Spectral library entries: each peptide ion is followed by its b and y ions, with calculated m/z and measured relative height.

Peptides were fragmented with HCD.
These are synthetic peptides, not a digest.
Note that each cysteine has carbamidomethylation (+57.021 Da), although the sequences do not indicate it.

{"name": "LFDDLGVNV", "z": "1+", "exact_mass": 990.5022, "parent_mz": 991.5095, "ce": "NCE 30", "m_z": [232.13, 261.16, 376.19, 491.21, 604.30, 661.32, 760.39], "RelativeIntensity": [3501, 4099, 3201, 10000, 1500, 5098, 1801], "assignment": ["y2", "b2", "b3", "b4", "b5", "b6", "b7"]}

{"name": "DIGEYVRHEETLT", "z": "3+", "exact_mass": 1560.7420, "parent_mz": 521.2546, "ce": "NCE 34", "m_z": [120.07, 229.12, 233.15, 286.14, 415.18, 485.74, 492.76, 550.26, 574.29, 614.78, 665.31, 667.32, 721.85, 833.42, 885.44, 970.47], "RelativeIntensity": [10000, 3401, 1200, 900, 400, 300, 200, 900, 200, 2300, 2000, 1700, 200, 200, 200, 200], "assignment": ["y1", "b2", "y2", "b3", "b4", "b8²⁺", "y8²⁺", "b9²⁺", "y9²⁺", "b10²⁺", "b11²⁺", "y11²⁺", "b12²⁺", "b7", "y7", "b8"]}

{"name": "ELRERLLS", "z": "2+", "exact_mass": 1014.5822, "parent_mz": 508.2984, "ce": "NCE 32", "m_z": [106.05, 219.13, 243.13, 342.69, 387.24, 399.24, 443.78, 455.78, 488.32, 528.28, 617.36], "RelativeIntensity": [600, 2300, 300, 2400, 200, 2200, 10000, 3701, 900, 500, 1700], "assignment": ["y1", "y2", "b2", "b5²⁺", "y6²⁺", "b3", "y7²⁺", "b7²⁺", "y4", "b4", "y5"]}

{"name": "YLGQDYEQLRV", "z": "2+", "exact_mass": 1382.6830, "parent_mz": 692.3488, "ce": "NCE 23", "m_z": [274.19, 277.15, 334.18, 387.27, 462.23, 515.33, 525.76, 554.28, 577.26, 610.82, 633.81, 644.37, 740.33, 807.44, 922.46, 1050.52, 1107.54, 1110.51, 1220.63], "RelativeIntensity": [1464, 4146, 732, 732, 975, 975, 244, 1464, 732, 1708, 1464, 1464, 244, 1708, 3416, 975, 10000, 488, 488], "assignment": ["y2", "b2", "b3", "y3", "b4", "y4", "y8²⁺", "y9²⁺", "b5", "y10²⁺", "b10²⁺", "y5", "b6", "y6", "y7", "y8", "y9", "b9", "y10"]}

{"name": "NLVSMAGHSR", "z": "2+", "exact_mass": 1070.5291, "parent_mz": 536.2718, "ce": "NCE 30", "m_z": [175.12, 228.13, 262.15, 327.20, 329.66, 373.17, 399.21, 414.23, 422.71, 456.23, 479.25, 527.27, 658.31, 745.34, 844.41], "RelativeIntensity": [200, 4399, 300, 2200, 200, 500, 300, 300, 1300, 1200, 300, 2300, 1700, 10000, 6699], "assignment": ["y1", "b2", "y2", "b3", "y6²⁺", "y7²⁺", "y3", "b4", "y8²⁺", "y4", "y9²⁺", "y5", "y6", "y7", "y8"]}

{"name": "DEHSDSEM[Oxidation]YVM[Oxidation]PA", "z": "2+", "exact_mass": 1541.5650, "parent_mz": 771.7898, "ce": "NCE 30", "m_z": [187.11, 334.14, 382.14, 400.64, 469.17, 474.16, 555.69, 584.19, 605.22, 671.23, 800.27, 947.30, 1110.37, 1209.44, 1356.47], "RelativeIntensity": [10000, 2300, 400, 100, 300, 1000, 900, 400, 300, 300, 900, 2300, 2200, 2300, 1500], "assignment": ["y2", "y3", "b3", "b7²⁺", "b4", "b8²⁺", "b9²⁺", "b5", "b10²⁺", "b6", "b7", "b8", "b9", "b10", "b11"]}

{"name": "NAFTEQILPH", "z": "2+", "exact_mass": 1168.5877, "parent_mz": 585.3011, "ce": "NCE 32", "m_z": [156.08, 186.09, 253.13, 333.16, 366.21, 419.23, 434.20, 479.30, 607.36, 736.40, 837.45, 984.51], "RelativeIntensity": [3501, 3201, 10000, 2600, 1899, 200, 400, 600, 400, 1000, 1600, 1200], "assignment": ["y1", "b2", "y2", "b3", "y3", "y7²⁺", "b4", "y4", "y5", "y6", "y7", "y8"]}

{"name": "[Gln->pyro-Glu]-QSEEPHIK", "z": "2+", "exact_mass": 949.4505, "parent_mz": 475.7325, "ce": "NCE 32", "m_z": [147.11, 199.07, 260.20, 328.11, 397.26, 420.22, 494.31, 623.35, 691.27, 752.39, 804.35], "RelativeIntensity": [5801, 1500, 1801, 1600, 1700, 600, 10000, 900, 900, 500, 500], "assignment": ["y1", "b2", "y2", "b3", "y3", "y7²⁺", "y4", "y5", "b6", "y6", "b7"]}

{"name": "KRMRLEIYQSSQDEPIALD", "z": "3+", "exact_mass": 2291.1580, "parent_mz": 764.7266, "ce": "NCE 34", "m_z": [134.04, 247.13, 285.20, 318.17, 407.74, 464.28, 528.30, 545.81, 609.84, 653.36, 696.87, 760.90, 818.42, 882.94, 931.46, 988.01, 1023.53], "RelativeIntensity": [400, 3000, 100, 500, 200, 100, 600, 400, 1400, 800, 1000, 1899, 8799, 10000, 900, 1700, 2100], "assignment": ["y1", "y2", "b2", "y3", "b6²⁺", "b7²⁺", "y5", "b8²⁺", "b9²⁺", "b10²⁺", "b11²⁺", "b12²⁺", "b13²⁺", "b14²⁺", "b15²⁺", "b16²⁺", "b17²⁺"]}

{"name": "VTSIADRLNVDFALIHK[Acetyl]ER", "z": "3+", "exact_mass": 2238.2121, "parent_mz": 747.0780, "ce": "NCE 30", "m_z": [175.12, 201.12, 288.16, 304.16, 306.17, 362.71, 419.25, 454.77, 474.27, 485.77, 528.30, 592.82, 611.33, 724.41, 826.97, 837.49, 908.53, 920.00, 970.53, 976.54, 1020.06, 1055.60, 1070.58, 1184.63, 1402.73, 1515.82], "RelativeIntensity": [1700, 3899, 500, 600, 3601, 1100, 900, 700, 3101, 500, 2900, 900, 9102, 6099, 900, 3701, 1000, 3401, 800, 2000, 10000, 1600, 4099, 3899, 2100, 700], "assignment": ["y1", "b2", "b3", "y2", "y4²⁺", "y5²⁺", "y6²⁺", "y7²⁺", "y3", "b9²⁺", "y8²⁺", "b11²⁺", "y4", "y5", "y13²⁺", "y6", "y7", "y15²⁺", "b9", "y16²⁺", "y17²⁺", "y8", "y18²⁺", "b11", "b13", "b14"]}

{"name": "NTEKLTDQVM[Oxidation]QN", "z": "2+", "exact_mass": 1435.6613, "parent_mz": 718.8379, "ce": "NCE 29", "m_z": [133.06, 216.10, 261.12, 345.14, 408.15, 507.22, 515.26, 586.32, 687.37, 802.39, 930.45, 1029.52, 1176.56], "RelativeIntensity": [1899, 5098, 6602, 1801, 10000, 2300, 1500, 2900, 8198, 2900, 3799, 3799, 2100], "assignment": ["y1", "b2", "y2", "b3", "y3", "y4", "b9²⁺", "b5", "b6", "b7", "b8", "b9", "b10"]}

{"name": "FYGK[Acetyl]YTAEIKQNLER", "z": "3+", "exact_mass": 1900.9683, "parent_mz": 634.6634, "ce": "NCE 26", "m_z": [175.12, 311.14, 368.16, 394.22, 450.77, 531.29, 538.27, 550.81, 601.33, 659.35, 682.86, 767.91, 787.44, 796.43, 877.96, 900.53, 1029.57, 1100.61, 1201.65, 1364.72], "RelativeIntensity": [200, 800, 100, 200, 200, 300, 200, 200, 700, 600, 2300, 700, 700, 10000, 2100, 300, 300, 300, 300, 200], "assignment": ["y1", "b2", "b3", "y6²⁺", "y7²⁺", "y4", "b4", "y9²⁺", "y10²⁺", "y5", "y11²⁺", "y12²⁺", "y6", "y13²⁺", "y14²⁺", "y7", "y8", "y9", "y10", "y11"]}